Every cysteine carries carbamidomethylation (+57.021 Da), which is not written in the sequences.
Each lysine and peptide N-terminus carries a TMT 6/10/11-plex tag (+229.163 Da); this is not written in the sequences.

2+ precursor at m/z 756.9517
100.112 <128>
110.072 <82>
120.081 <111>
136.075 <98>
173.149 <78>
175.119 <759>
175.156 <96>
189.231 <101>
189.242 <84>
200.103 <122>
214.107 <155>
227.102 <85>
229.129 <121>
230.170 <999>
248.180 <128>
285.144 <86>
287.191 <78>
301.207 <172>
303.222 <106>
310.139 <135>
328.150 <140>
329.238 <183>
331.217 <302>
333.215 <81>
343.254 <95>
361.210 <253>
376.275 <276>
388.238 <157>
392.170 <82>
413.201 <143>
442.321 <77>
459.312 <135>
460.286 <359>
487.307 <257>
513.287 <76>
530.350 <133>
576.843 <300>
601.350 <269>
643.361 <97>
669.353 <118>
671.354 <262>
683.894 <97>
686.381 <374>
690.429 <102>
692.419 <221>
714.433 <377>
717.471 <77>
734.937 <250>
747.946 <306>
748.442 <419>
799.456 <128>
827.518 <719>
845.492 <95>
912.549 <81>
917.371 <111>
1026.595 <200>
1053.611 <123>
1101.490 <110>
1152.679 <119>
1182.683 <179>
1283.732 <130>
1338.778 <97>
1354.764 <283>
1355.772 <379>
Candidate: TGVNLLPETLAR
Estimated probability: 99%
Modifications: only the fixed ones; Elemental formula: C64[13C]4H118N17[15N]O20; Mass error: +0.9 ppm; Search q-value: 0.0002; Organism: Oceanidesulfovibrio marinus
Peak identities:
175.119,y1
227.102,PE internal
229.129,y2-NH3
230.170,tag ion
303.222,a1
310.139,PET-H2O internal
328.150,PET internal
331.217,b1
388.238,b2
459.312,a3
460.286,y4
487.307,b3
601.350,b4
669.353,y6-NH3
686.381,y6
714.433,b5
747.946,p-H2O++
748.442,p-NH3++
827.518,b6
912.549,y8
1026.595,y9
1053.611,b8
1182.683,y11
1338.778,b11

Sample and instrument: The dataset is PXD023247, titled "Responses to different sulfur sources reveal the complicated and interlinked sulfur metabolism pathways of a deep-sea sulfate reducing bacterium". The sample was obtained from Oceanidesulfovibrio marinus. Proteins were proteolysed with trypsin. Fragmentation was carried out by HCD, with Q Exactive Plus as the instrument.